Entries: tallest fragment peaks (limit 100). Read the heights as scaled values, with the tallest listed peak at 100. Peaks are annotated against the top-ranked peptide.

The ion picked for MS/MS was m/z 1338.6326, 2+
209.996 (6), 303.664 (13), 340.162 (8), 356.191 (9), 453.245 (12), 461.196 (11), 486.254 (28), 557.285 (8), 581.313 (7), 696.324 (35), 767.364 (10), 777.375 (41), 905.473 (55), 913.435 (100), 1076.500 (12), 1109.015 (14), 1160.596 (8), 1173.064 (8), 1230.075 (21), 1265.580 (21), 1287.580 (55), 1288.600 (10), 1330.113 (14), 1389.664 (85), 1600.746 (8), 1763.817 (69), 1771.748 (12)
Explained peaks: y(4) 461.196, y(8) 913.435, y(9) +Y 1076.500, y(11) +PN 1287.580, b(4) 486.254, b(5) +A 557.285, b(7) +GY 777.375, b(8) +K 905.473, b(11) +PSA 1160.596, b(13) +ND 1389.664, b(15) +PN 1600.746, b(16) +Y 1763.817, b(22)++ 1230.075, b(23)++ +A 1265.580, prec-NH3++ 1330.113, int PQN 340.162, int QNL 356.191, int PQNL 453.245, int PQNLQD 696.324
Possible sequences:
#1 KLEDAGYKPSANDPNYPQNLQDAQ [90%]
PTMs: none | Monoisotopic mass: 2675.2463 Da | Explained intensity: 88% | Cleavages seen: 11 of 23 | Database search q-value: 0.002 | Neutral mass: 2675.251 Da | Termini: one end was not made by the enzyme | Order not fixed by the main ion series: K1-D4, G6-Y7, P9-A11, N12-D13, P14-N15, P17-L20, Q21-D22

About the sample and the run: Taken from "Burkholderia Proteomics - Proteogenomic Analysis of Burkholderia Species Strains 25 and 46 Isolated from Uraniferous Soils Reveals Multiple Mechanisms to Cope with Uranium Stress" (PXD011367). Taxonomy: Burkholderia sp. H5.7(2011). Sample conditions: strain: SRS-46; genome: SAMN08567954; material: cells; treatment: uranyl nitrate; dose: 1000 µM uranium; time: 1 day; medium: 4 M medium with 0.04% yeast extract. The proteins had been digested by trypsin. Instrument of acquisition: Q Exactive.